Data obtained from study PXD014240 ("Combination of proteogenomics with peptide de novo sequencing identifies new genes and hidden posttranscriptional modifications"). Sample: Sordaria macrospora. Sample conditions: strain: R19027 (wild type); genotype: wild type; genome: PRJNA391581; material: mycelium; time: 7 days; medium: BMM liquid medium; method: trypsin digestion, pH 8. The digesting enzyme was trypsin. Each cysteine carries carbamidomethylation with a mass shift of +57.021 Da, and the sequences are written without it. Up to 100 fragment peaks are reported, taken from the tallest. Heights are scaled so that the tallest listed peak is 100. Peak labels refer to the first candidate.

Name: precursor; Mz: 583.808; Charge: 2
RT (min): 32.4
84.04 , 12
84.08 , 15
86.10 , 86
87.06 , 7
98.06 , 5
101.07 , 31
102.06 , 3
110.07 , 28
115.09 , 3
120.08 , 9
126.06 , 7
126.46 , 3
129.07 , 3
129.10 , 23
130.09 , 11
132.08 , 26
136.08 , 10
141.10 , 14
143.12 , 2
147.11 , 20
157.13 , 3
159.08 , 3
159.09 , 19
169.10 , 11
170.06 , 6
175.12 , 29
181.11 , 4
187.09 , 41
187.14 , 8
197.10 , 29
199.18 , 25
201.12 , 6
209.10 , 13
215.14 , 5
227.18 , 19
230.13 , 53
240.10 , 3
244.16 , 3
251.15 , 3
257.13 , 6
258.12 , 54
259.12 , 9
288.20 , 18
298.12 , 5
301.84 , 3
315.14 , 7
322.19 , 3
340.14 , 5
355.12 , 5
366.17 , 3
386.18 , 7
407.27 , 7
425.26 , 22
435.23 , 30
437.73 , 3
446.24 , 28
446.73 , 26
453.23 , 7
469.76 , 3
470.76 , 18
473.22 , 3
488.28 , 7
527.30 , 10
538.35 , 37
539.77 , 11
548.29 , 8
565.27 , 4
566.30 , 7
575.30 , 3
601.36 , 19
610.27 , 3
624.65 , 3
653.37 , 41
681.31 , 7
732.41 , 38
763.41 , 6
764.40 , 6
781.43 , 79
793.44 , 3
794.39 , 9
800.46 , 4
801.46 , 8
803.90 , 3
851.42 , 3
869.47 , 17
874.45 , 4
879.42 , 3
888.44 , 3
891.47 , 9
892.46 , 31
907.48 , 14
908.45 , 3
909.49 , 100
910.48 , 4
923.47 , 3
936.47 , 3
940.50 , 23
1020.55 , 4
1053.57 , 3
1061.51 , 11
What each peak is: 175.12 -> y1 +R, 288.20 -> y2 +L, 425.26 -> y3 +H, 538.35 -> y4 +L, 653.37 -> y5 +D, 781.43 -> y6 +Q, 909.49 -> y7 +Q, 548.29 -> y8²⁺ +W, 258.12 -> b2 +AW, 386.18 -> b3 +Q, 879.42 -> b7, 763.41 -> y6-H2O, 764.40 -> y6-NH3, 891.47 -> y7-H2O, 892.46 -> y7-NH3, 446.24 -> y7-H2O²⁺, 446.73 -> y7-NH3²⁺, 539.77 -> y8-NH3²⁺, 230.13 -> a2, 575.30 -> prec-NH3²⁺, 251.15 -> internal LH, 257.13 -> internal QQ, 315.14 -> internal WQ, 84.04 -> immonium Q-NH3, 86.10 -> immonium L/I, 101.07 -> immonium Q, 110.07 -> immonium H, 159.09 -> immonium W
Candidates, best first:
#1 AWQQDLHLR (prob. 99%)
Mods: none
Molecular formula: C52H79N17O14
Calculated mass: 1165.5992 Da
Cleavages seen: 8 of 8
Observed mass: 1165.601 Da